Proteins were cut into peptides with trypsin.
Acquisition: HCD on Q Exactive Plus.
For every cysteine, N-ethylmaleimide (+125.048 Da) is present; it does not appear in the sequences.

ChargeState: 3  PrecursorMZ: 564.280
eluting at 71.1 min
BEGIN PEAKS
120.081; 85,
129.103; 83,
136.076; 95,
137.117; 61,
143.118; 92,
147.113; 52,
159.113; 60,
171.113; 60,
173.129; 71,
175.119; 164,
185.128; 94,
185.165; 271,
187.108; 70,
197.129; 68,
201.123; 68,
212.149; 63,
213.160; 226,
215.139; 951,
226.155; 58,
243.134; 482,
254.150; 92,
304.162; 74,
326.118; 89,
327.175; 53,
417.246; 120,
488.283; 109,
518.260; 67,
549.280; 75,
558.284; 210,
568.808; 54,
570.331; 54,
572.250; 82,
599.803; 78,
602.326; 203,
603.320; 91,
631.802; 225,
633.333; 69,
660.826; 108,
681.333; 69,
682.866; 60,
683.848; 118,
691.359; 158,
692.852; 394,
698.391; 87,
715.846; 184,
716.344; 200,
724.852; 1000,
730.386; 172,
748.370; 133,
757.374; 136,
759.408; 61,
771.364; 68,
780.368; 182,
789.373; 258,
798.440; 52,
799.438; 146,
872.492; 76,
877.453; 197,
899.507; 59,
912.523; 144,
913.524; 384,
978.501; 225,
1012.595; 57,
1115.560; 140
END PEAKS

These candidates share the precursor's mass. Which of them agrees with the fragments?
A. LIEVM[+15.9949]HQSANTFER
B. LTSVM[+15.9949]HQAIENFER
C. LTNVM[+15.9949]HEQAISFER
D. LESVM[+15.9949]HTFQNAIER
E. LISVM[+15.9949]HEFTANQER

Best fit: D
Matched b and y ions by option: 4 for A, 4 for B, 4 for C, 15 for D and 3 for E.

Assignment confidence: 99%
Marked peaks:
724.852: y12++
215.139: a2
243.134: b2
692.852: y12-CH4SO++
789.373: y13++
978.501: y8
631.802: y10++
558.284: y9++
602.326: y5
716.344: y12-NH3++
877.453: y7
715.846: y12-H2O++
780.368: y13-H2O++
730.386: y6
175.119: y1
1115.560: y9
757.374: y13-CH4SO++
417.246: y3
488.283: y4
185.128: int AI
120.081: imm(F)
599.803: y10-CH4SO++
549.280: y9-H2O++
304.162: y2
187.108: int SV
681.333: y11++
159.113: int SV-CO